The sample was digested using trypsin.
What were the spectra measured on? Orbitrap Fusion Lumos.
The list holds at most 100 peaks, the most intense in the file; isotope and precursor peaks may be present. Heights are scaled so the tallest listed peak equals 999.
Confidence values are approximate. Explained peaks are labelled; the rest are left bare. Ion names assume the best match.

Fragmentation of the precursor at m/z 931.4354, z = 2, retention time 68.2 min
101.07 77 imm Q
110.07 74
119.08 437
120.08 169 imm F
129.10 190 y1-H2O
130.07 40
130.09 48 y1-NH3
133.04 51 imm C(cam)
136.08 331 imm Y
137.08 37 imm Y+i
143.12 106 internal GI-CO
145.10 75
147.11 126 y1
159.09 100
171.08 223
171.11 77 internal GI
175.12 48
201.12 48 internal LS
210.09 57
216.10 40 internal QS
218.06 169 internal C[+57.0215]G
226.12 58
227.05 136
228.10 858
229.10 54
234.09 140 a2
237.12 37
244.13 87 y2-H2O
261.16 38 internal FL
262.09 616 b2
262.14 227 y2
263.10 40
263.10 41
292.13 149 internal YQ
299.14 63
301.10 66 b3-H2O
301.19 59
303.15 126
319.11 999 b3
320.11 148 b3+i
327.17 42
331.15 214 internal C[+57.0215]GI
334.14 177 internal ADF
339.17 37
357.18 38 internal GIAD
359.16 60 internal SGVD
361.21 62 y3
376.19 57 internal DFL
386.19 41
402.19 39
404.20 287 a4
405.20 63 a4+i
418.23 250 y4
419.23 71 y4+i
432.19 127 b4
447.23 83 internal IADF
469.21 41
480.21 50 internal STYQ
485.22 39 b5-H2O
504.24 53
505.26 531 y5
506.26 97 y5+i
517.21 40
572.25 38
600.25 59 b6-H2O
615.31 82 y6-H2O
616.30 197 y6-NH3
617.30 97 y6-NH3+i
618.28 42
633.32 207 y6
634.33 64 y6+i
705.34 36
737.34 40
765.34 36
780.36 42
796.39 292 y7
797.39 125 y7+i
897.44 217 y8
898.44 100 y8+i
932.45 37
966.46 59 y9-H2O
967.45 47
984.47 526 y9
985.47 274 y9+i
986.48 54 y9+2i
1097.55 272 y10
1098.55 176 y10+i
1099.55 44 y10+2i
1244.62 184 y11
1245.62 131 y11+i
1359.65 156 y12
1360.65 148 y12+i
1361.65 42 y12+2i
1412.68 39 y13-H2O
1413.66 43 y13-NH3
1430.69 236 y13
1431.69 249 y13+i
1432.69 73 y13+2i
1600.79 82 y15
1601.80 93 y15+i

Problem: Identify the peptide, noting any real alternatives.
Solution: TC[+57.0215]GIADFLSTYQSGVDK [firm, 99%]

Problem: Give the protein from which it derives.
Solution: Fibrinogen gamma chain (FGG, A0A6J2DFB1), residues 48 to 64.

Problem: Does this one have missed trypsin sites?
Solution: It has none.